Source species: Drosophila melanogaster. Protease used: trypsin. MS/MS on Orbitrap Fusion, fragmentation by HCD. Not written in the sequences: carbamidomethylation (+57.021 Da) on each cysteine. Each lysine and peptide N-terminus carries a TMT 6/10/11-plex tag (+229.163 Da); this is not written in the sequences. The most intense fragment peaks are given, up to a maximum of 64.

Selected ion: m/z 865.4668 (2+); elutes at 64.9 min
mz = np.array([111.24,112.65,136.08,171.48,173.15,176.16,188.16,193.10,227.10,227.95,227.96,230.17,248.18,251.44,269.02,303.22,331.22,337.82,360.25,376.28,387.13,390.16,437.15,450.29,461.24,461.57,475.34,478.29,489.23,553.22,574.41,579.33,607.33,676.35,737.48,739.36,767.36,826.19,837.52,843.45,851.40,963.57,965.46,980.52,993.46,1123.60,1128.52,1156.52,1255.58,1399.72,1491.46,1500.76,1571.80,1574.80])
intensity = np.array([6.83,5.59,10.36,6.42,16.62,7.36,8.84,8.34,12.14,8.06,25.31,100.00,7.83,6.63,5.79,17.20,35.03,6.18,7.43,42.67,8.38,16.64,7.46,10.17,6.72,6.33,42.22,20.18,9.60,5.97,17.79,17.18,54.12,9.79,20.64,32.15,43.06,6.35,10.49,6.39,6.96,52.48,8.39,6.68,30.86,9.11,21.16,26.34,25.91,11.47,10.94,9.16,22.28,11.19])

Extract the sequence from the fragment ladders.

A neutral mass of 1728.919 Da follows from the precursor at m/z 865.4668 with charge 2+.

y ladder as read from the C-terminus, with water plus a proton (19.018) as the base:
y1 376.28: +357.26 = K(+229.16)
y2 475.34: +99.06 = V
y3 574.41: +99.07 = V
y4 737.48: +163.07 = Y
y6 963.57: +226.09 = a gap that could be E + P
y7 1123.60: +160.03 = C(+57.02)
y9 1399.72: +276.12 = a gap that could be E + F
From the last y ion to the whole peptide (MH+): 330.21 = T with the terminal +229.16

b series, read from the N-terminus, starting from a proton (1.007):
b1 331.22: +330.21 = T with the terminal +229.16
b2 478.29: +147.07 = F
b3 607.33: +129.04 = E
b4 767.36: +160.03 = C(+57.02)
b6 993.46: +226.10 = a gap that could be E + P
b7 1156.52: +163.06 = Y
b8 1255.58: +99.06 = V
Interval from the last b ion to the full peptide (MH+ less H2O): 456.34 = a gap that could be K(+229.16) + V

Combined: TFEC[226.10]YVVK. These steps give only the mass of each gap.

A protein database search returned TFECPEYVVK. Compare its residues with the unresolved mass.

Gap 226.10 -> PE (226.095)
Peptide mass: 1728.916 Da (calculated).

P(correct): 99%
Peak identities:
* 136.08 = immonium Y
* 227.10 = PE internal
* 230.17 = whole tag
* 303.22 = a(1)
* 331.22 = b(1)
* 376.28 = y(1)
* 387.13 = ECP internal
* 390.16 = PEY internal
* 437.15 = FEC internal
* 450.29 = a(2)
* 475.34 = y(2)
* 478.29 = b(2)
* 489.23 = PEYV internal
* 574.41 = y(3)
* 579.33 = a(3)
* 607.33 = b(3)
* 737.48 = y(4)
* 739.36 = a(4)
* 767.36 = b(4)
* 963.57 = y(6)
* 965.46 = a(6)
* 993.46 = b(6)
* 1123.60 = y(7)
* 1128.52 = a(7)
* 1156.52 = b(7)
* 1255.58 = b(8)
* 1399.72 = y(9)